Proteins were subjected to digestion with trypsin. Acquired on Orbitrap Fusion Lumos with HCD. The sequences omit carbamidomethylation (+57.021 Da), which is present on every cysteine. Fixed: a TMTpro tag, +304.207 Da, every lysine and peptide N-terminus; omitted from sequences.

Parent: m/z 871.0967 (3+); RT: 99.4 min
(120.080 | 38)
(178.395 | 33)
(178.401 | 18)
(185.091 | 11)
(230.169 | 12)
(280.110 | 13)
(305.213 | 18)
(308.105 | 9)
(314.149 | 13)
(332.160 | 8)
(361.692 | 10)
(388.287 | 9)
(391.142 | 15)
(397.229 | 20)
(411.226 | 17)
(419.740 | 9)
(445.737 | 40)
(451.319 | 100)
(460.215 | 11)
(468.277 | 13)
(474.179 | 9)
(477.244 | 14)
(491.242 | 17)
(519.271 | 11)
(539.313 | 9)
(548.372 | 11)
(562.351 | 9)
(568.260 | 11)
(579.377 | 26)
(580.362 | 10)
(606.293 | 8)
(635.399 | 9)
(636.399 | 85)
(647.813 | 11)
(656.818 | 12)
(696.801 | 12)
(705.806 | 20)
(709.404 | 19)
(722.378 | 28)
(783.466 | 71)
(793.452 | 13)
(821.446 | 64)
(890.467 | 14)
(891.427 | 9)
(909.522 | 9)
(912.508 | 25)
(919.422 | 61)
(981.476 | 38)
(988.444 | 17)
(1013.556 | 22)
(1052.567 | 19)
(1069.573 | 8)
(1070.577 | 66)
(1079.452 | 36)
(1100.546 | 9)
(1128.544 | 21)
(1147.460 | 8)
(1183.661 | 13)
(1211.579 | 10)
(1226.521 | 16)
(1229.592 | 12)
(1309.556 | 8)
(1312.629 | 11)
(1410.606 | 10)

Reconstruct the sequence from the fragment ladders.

The precursor appears at m/z 871.0967 with charge 3+; its neutral mass is 2610.268 Da.

Stepping through the y ions from the C-terminus, beginning from water plus a proton (19.018):
y1 451.319: +432.301 = K(+304.21)
y2 579.377: +128.058 = Q
y3 636.399: +57.022 = G
y4 783.466: +147.067 = F
y5 912.508: +129.042 = E
y6 1013.556: +101.048 = T
y7 1070.577: +57.021 = G
y8 1183.661: +113.084 = L/I
From the final y ion to the whole peptide (MH+): 1427.61 = a stretch that the mass alone does not identify

The b ions, taken from the N-terminus, build up from a proton (1.007):
b1 468.277: +467.270 = Y with the terminal +304.21
b2 539.313: +71.036 = A
b? 919.422: +380.109 = a stretch that the mass alone does not identify
b? 1079.452: +160.030 = C(+57.02)
b? 1226.521: +147.069 = F

Joining the ladders at b 1226.521 and y 1183.661: 202.10 = tentatively T + T

Together the steps give YA<380.109>CF<202.10>LGTEFGQK, with each open stretch written as its mass. Leu and Ile weigh the same, so both are written L.

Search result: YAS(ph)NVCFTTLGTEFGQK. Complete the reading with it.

380.109 Da is S(ph)NV, whose residues add up to 380.110.
202.10 Da is TT, whose residues add up to 202.095.
Total: 2610.269 Da calculated, 2610.268 Da from the precursor.

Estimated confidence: almost certain, 99%
Matched peaks: 120.080 -> immonium F; 280.110 -> int(CF-CO); 305.213 -> whole tag; 308.105 -> int(CF); 451.319 -> y1; 468.277 -> b1; 539.313 -> b2; 562.351 -> y2-NH3; 579.377 -> y2; 636.399 -> y3; 722.378 -> b4-H3PO4; 783.466 -> y4; 821.446 -> b5-H3PO4; 891.427 -> a5; 912.508 -> y5; 919.422 -> b5; 981.476 -> b6-H3PO4; 1013.556 -> y6; 1052.567 -> y7-H2O; 1070.577 -> y7; 1079.452 -> b6; 1128.544 -> b7-H3PO4; 1183.661 -> y8; 1226.521 -> b7; 1229.592 -> b8-H3PO4; 1309.556 -> b8-H2O; 1410.606 -> b9-H2O